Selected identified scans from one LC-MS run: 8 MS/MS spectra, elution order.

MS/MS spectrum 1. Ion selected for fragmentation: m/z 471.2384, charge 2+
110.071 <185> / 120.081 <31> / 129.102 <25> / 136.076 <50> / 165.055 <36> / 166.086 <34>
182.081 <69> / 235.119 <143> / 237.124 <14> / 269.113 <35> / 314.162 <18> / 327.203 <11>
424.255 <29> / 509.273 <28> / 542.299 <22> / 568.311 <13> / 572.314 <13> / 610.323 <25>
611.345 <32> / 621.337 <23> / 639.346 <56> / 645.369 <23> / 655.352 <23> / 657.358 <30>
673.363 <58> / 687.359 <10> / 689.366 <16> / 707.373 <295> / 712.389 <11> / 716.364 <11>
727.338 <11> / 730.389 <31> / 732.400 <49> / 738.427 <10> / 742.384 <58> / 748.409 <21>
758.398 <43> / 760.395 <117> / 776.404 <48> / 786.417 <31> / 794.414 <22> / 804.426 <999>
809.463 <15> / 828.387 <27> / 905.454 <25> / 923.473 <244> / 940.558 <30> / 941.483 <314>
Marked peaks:
182.081 y1
269.113 y2
727.338 y7
828.387 y8
572.314 b6
673.363 b7
760.395 b8
655.352 b7-H2O
742.384 b8-H2O
645.369 a7
732.400 a8
136.076 Y immonium
Peptide: ITRGGSTSY
Confidence in the match: 90%
Modified residues: none | Mass error: +0.9 ppm
Likely interfering peptide: HPPTKGSAF, charge 2, m/z 471.25; its peaks: y1 166.086, b2 235.119, y2 237.124, y5 509.273, y6 610.323, y7 707.373, b8 776.404, y8 804.426

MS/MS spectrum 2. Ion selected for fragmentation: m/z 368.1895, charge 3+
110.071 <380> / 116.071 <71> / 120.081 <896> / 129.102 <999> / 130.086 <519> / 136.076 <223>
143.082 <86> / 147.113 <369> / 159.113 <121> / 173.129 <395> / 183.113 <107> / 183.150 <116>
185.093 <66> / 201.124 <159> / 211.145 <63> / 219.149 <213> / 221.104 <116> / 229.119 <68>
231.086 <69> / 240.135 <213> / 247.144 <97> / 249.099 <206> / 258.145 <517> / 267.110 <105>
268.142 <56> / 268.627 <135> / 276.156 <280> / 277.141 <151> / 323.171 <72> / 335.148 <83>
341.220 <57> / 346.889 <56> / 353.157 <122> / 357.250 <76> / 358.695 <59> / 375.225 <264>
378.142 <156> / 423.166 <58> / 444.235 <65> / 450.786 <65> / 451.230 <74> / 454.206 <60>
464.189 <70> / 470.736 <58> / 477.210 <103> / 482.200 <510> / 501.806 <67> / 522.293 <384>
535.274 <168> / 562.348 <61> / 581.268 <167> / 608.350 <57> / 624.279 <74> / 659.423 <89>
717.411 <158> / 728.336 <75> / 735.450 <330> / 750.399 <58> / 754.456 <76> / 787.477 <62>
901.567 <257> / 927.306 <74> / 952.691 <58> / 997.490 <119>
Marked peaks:
147.113 y1
276.156 y2
375.225 y3
522.293 y4
750.399 y6
444.235 y7 2+
353.157 b3
482.200 b4
581.268 b5
728.336 b6
129.102 y1-H2O
130.086 y1-NH3
258.145 y2-H2O
335.148 b3-H2O
464.189 b4-H2O
454.206 a4
201.124 EV-CO internal
219.149 VF-CO internal
229.119 EV internal
247.144 VF internal
249.099 HE-H2O internal
267.110 HE internal
110.071 H immonium
120.081 F immonium
Peptide: SQHEVFVEK
Confidence in the match: 99%
Modified residues: none | Mass error: +1.1 ppm

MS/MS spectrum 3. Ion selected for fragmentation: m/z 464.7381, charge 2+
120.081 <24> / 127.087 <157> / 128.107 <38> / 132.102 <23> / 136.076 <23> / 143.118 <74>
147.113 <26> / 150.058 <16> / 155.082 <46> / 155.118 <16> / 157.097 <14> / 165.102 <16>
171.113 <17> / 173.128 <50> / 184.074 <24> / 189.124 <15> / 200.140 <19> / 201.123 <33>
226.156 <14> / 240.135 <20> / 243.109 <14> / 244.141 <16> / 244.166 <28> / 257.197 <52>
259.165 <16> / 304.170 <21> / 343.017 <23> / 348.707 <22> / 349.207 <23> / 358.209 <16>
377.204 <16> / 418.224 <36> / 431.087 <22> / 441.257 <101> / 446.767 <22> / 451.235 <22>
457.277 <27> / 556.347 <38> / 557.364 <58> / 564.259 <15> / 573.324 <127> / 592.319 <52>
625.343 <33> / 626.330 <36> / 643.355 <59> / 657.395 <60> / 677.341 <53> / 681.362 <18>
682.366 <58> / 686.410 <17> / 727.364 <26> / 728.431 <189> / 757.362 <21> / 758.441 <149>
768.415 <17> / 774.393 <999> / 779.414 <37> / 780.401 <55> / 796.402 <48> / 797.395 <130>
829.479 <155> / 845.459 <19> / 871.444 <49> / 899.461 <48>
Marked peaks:
150.058 y1
564.259 y5
677.341 y6
774.393 y7
871.444 y8
155.082 b2
779.414 b8
757.362 y7-NH3
127.087 a2
625.343 PLRGSN internal
Peptide: GPPLRGSNM
Confidence in the match: 99%
Modified residues: none | Mass error: +2.2 ppm
Likely interfering peptide: AVTTVVNPK, charge 2, m/z 464.78; its peaks: y1 147.113, b2 171.113, y2 244.166, y3 358.209, y4 457.277, y5 556.347, y6 657.395, y7 758.441

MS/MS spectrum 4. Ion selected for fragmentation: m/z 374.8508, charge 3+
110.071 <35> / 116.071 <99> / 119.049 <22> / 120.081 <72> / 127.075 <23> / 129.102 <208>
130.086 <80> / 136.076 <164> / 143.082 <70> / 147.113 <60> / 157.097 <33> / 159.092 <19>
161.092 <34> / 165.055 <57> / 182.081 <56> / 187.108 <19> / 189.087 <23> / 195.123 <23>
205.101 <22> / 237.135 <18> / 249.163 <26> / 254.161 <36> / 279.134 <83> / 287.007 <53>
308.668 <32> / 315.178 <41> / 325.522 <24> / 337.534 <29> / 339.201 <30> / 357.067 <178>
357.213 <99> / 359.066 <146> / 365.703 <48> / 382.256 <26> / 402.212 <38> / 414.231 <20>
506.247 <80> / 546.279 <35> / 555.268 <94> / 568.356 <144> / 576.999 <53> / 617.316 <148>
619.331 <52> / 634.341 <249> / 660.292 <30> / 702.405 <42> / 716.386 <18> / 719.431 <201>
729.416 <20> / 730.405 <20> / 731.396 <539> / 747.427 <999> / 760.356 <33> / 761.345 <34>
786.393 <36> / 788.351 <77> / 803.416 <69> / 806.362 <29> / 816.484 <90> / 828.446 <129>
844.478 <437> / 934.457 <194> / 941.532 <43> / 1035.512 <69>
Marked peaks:
147.113 y1
803.416 y6
402.212 y6 2+
934.457 y7
1035.512 y8
189.087 b2
129.102 y1-H2O
130.086 y1-NH3
786.393 y6-NH3
161.092 a2
159.092 W immonium
Peptide: STMERWGQK
Confidence in the match: 90%
Modified residues: none | Mass error: +1.6 ppm
Likely interfering peptide: KPRHDLPPY, charge 3, m/z 374.87; its peaks: y1 182.081, y2 279.134, b3 382.256, b5 634.341, b6 747.427, b7 844.478, b8 941.532

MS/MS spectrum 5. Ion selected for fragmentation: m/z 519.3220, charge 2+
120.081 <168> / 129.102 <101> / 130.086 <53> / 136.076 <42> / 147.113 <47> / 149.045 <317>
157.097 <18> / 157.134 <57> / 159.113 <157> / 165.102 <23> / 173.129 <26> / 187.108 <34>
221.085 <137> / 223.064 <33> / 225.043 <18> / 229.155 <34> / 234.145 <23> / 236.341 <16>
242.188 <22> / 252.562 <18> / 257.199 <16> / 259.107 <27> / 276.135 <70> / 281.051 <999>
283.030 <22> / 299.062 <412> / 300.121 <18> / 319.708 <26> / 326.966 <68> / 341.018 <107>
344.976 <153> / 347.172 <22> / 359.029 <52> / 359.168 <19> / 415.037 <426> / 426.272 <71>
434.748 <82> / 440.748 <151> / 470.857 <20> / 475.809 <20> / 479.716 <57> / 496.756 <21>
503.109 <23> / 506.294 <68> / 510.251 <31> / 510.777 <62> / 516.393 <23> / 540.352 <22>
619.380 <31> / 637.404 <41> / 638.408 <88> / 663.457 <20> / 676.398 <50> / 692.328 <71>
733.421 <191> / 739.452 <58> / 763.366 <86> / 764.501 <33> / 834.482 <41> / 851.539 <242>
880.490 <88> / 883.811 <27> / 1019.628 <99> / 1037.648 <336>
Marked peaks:
147.113 y1
516.393 y4
663.457 y5
764.501 y6
851.539 y7
426.272 y7 2+
475.809 y8 2+
187.108 b2
129.102 y1-H2O
130.086 y1-NH3
257.199 y2-H2O
159.113 a2
120.081 F immonium
Peptide: SVSTFLKKK
Confidence in the match: 90%
Modified residues: none | Mass error: +1.3 ppm

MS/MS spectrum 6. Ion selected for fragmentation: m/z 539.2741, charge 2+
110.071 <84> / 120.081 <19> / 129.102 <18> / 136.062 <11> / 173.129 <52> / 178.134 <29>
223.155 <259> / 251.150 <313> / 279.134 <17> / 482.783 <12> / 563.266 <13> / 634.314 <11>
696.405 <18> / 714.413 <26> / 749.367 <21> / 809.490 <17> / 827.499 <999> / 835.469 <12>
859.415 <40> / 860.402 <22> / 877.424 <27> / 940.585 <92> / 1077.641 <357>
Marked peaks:
563.266 y4
749.367 y6
877.424 y7
859.415 y7-H2O
860.402 y7-NH3
173.129 a2
110.071 H immonium
Peptide: TVQSVMLHY
Confidence in the match: 90%
Modified residues: none | Mass error: +1.1 ppm

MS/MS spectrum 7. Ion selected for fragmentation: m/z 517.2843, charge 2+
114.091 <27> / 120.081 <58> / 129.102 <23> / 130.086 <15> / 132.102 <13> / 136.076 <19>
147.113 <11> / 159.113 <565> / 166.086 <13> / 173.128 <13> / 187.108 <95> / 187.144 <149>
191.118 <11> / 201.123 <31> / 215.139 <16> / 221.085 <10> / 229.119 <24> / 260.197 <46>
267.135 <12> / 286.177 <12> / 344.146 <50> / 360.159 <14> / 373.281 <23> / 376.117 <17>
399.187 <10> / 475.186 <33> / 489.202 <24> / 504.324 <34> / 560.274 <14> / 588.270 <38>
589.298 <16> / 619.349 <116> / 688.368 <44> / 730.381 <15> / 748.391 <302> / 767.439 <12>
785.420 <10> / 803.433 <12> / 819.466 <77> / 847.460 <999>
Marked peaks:
147.113 y1
260.197 y2
373.281 y3
504.324 y4
619.349 y5
748.391 y6
847.460 y7
187.108 b2
286.177 b3
129.102 y1-H2O
130.086 y1-NH3
730.381 y6-H2O
159.113 a2
201.123 VE-CO internal
229.119 VE internal
344.146 VED internal
360.159 DMI internal
376.117 EDM internal
475.186 VEDM internal
489.202 EDMI internal
Peptide: SVVEDMILK
Confidence in the match: 99%
Modified residues: none | Mass error: +1.5 ppm

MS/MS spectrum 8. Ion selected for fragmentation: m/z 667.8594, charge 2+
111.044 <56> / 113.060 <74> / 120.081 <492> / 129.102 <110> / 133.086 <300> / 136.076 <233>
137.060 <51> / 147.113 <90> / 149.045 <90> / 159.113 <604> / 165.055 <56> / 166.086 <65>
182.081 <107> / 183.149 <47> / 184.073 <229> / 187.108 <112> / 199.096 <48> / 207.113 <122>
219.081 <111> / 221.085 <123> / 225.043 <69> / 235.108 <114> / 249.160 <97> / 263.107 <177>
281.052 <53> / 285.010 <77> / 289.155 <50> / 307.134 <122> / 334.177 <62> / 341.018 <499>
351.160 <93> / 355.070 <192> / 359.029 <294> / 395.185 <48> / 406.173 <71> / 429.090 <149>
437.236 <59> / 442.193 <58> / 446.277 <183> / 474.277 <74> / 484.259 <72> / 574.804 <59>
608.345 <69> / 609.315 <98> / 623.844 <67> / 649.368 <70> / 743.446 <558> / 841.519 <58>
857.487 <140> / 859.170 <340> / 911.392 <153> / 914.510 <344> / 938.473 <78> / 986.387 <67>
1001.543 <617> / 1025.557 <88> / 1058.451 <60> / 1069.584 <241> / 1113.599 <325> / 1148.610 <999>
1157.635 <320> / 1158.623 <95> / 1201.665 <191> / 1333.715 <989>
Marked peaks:
147.113 y1
446.277 y3
743.446 y6
857.487 y7
914.510 y8
1001.543 y9
1148.610 y10
574.804 y10 2+
187.108 b2
334.177 b3
129.102 y1-H2O
159.113 a2
406.173 FSGN internal
484.259 PSIW internal
120.081 F immonium
Peptide: SVFSGNPSIWLK
Confidence in the match: 99%
Modified residues: none | Mass error: +0.9 ppm

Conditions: Species sampled: Homo sapiens. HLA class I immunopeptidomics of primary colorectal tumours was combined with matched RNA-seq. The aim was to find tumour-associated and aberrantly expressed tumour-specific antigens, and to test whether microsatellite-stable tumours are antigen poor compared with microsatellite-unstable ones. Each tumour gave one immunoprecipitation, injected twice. Sample details: material: primary tumor tissue (colon); clinical group: colorectal adenocarcinoma; extract: HLA class I peptides (W6/32 immunoprecipitation). The peptides were not produced by a protease digestion step. Source instrument: Orbitrap Ascend.